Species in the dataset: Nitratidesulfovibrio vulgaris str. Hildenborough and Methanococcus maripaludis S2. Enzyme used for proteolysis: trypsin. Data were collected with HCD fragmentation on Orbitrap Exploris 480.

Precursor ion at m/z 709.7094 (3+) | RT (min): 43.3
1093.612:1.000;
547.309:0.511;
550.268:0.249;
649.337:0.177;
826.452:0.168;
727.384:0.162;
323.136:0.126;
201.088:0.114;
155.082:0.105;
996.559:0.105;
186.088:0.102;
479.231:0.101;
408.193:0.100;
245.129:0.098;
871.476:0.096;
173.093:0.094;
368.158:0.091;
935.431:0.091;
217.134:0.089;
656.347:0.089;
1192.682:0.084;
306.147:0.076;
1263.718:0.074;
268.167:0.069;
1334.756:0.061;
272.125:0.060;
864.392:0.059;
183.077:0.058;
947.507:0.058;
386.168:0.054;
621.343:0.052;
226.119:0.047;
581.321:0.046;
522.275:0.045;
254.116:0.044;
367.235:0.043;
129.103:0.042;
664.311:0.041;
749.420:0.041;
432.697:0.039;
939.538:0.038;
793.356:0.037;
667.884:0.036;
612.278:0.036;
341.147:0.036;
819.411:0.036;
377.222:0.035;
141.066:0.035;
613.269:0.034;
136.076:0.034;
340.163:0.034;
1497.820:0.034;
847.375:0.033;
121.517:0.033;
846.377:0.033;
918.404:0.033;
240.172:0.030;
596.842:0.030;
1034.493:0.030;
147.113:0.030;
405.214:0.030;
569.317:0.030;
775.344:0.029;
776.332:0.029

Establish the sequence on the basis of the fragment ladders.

Precursor m/z 709.7094, charge 3+, neutral mass 2126.106 Da.

y ladder as read from the C-terminus, with water plus a proton (19.018) as the base:
y1 147.113: +128.095 = K
y(n) 569.317: +422.204 = an unresolved gap
y(n) 656.347: +87.030 = S
y(n) 727.384: +71.037 = A
y(n) 826.452: +99.068 = V
y(n) 939.538: +113.086 = L/I
y(n) 996.559: +57.021 = G
y(n) 1093.612: +97.053 = P
y(n) 1192.682: +99.070 = V
y(n) 1263.718: +71.036 = A
y(n) 1334.756: +71.038 = A
y(n) 1497.820: +163.064 = Y
Mass difference, last y ion to MH+: 629.29 = an unresolved gap

b series, reading in from the N-terminus, initial value a proton (1.007):
b2 201.088: +200.081 = perhaps A + E, or C + P (order unknown)
b3 272.125: +71.037 = A
b4 386.168: +114.043 = N
b(n) 793.356: +407.188 = an unresolved gap
b(n) 864.392: +71.036 = A
b(n) 935.431: +71.039 = A
b(n) 1034.493: +99.062 = V

Between the cleavages of b 386.168 and y 1497.820, by the precursor mass: 244.13 = perhaps F + P, or L/I + M (order unknown)

Sequence with mass gaps: [200.081 Da]AN[244.13 Da]YAAVPGLVAS[422.204 Da]K. L stands for leucine or isoleucine, which have the same mass.

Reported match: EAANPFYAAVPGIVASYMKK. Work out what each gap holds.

200.081 Da is EA, whose residues add up to 200.080.
244.13 Da is PF, whose residues add up to 244.121.
422.204 Da is YMK, whose residues add up to 422.199.
Peptide mass: 2126.087 Da (calculated).

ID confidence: 99%
Labelled peaks: 1093.612 y10; 547.309 y10 2+; 550.268 PFYAA internal; 649.337 PFYAAV internal; 826.452 y7; 727.384 y6; 201.088 b2; 155.082 PG internal; 996.559 y9; 186.088 AN internal; 479.231 PFYA internal; 408.193 PFY internal; 245.129 PF internal; 871.476 y16 2+; 173.093 a2; 368.158 b4-H2O; 935.431 b9; 217.134 PF-CO internal; 656.347 y5; 1192.682 y11; 306.147 YAA internal; 1263.718 y12; 268.167 AVP internal; 1334.756 y13; 272.125 b3; 864.392 b8; 183.077 b2-H2O; 386.168 b4; 254.116 b3-H2O; 367.235 VPGI internal; 129.103 y1-H2O; 749.420 y14 2+; 939.538 y8; 793.356 b7; 667.884 y13 2+; 612.278 b6-H2O; 613.269 b6-NH3; 136.076 Y immonium; 1497.820 y14; 847.375 b8-H2O iso1; 846.377 b8-H2O; 918.404 b9-NH3; 596.842 y11 2+; 1034.493 b10; 147.113 y1; 405.214 y7-NH3 2+; 569.317 y4; 775.344 b7-H2O; 776.332 b7-NH3